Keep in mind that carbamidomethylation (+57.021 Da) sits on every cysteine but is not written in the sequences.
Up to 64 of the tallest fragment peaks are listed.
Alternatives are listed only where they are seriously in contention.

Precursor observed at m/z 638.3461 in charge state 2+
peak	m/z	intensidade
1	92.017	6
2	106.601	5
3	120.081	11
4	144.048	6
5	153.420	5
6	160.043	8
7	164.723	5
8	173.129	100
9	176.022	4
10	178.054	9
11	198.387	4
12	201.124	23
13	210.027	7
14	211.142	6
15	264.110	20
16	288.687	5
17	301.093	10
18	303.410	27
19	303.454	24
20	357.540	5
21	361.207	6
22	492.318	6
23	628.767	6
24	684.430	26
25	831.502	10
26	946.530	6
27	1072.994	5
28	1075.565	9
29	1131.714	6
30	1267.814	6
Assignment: SLEDFPLLVDK
ID confidence: 0.99
Alternative assignments: n/a
Calculated monoisotopic mass: 1274.6758 Da
Mass error: +1.4 ppm
Intensity explained: 51%
Bond coverage: 5 of 10
Protein match: Exosome complex exonuclease RRP44 (Dvir\GJ23805, B4LXN5)
Species: Drosophila virilis
Precursor neutral mass: 1274.678 Da
Order taken from the database: S1-L2, P6-L8, V9-K11
Explained peaks: 120.081 -> imm(F), 173.129 -> a_2, 201.124 -> b_2, 361.207 -> y_3, 684.430 -> y_6, 831.502 -> y_7, 946.530 -> y_8, 1075.565 -> y_9

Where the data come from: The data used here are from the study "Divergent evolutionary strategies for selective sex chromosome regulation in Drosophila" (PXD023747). Biological source: Drosophila virilis. For digestion, trypsin was used. Instrument and fragmentation method: Q Exactive HF, HCD.